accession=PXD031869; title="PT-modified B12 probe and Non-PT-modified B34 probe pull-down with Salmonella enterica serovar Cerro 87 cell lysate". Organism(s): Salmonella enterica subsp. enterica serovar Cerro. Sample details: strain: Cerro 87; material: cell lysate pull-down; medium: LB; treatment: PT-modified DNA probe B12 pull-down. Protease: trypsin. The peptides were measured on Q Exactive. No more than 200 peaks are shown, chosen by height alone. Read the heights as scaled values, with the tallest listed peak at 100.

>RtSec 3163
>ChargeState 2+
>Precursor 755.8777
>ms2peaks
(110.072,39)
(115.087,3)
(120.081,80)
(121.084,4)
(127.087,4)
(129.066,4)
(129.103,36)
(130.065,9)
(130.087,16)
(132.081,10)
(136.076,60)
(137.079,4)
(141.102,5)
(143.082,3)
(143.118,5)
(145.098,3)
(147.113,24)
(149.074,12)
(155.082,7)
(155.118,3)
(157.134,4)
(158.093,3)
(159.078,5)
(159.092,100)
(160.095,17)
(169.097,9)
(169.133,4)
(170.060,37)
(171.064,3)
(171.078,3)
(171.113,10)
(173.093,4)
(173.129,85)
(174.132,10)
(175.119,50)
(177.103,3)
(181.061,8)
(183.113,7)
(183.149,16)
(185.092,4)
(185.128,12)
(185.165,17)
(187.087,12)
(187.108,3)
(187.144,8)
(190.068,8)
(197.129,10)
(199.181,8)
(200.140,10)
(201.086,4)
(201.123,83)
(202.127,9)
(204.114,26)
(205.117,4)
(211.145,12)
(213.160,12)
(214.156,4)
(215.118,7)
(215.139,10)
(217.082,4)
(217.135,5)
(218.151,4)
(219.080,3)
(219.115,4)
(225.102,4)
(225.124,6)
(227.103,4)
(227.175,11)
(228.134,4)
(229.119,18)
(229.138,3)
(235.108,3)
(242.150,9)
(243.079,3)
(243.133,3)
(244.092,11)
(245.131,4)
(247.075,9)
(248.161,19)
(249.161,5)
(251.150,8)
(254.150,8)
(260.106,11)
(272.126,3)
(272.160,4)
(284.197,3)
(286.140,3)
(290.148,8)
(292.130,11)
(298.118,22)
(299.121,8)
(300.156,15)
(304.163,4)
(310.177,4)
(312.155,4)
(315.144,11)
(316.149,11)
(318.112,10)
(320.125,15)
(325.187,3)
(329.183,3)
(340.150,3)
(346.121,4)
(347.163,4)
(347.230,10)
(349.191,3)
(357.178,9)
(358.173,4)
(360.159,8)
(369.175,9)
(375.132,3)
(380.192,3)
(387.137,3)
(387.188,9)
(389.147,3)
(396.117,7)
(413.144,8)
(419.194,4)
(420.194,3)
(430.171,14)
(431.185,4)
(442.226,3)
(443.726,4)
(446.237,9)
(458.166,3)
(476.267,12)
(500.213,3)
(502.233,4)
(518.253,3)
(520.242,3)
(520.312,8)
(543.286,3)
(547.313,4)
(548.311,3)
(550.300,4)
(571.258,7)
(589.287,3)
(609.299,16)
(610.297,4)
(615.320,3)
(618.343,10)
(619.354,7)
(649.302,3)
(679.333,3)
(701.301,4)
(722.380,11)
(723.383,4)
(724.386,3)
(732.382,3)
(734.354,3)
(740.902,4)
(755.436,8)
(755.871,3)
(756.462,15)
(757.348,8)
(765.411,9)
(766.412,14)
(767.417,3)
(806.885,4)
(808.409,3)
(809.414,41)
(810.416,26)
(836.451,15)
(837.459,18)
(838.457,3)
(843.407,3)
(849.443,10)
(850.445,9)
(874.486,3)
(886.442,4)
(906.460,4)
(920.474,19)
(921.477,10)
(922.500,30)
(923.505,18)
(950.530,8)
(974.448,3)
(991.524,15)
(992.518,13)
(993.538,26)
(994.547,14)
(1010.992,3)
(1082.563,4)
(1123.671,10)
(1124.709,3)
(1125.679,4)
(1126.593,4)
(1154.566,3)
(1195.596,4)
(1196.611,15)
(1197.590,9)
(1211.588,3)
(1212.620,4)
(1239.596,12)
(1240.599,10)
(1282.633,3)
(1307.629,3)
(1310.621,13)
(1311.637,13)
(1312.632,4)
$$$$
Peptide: DIAGYAAGLELFDR
Confidence in the match: probable
Chemical formula: C68H103N17O22
Share of listed intensity explained: 21%
Order not fixed by the main ion series: D1-I2, G8-E10, L11-F12
Marked peaks: 201.12 a2; 120.08 imm. F; 136.08 imm. Y; 175.12 y1; 229.12 b2; 991.52 y9; 300.16 b3; 992.52 y9 iso1; 292.13 int(AGY); 849.44 y7; 202.13 a2 iso1; 242.15 int(IAG); 357.18 b4; 850.45 y7 iso1; 290.15 y2; 272.16 a3; 550.30 y4; 502.23 b5-H2O; 121.08 imm. F iso1; 137.08 imm. Y iso1; 158.09 y1-NH3; 329.18 a4; 520.24 b5
Likely also present: WQDMLAFAAEVTK (2+, m/z 755.37): 147.11 y1; 248.16 y2; 315.14 b2; 347.23 y3; 430.17 b3; 547.31 y5; 618.34 y6; 765.41 y7; 836.45 y8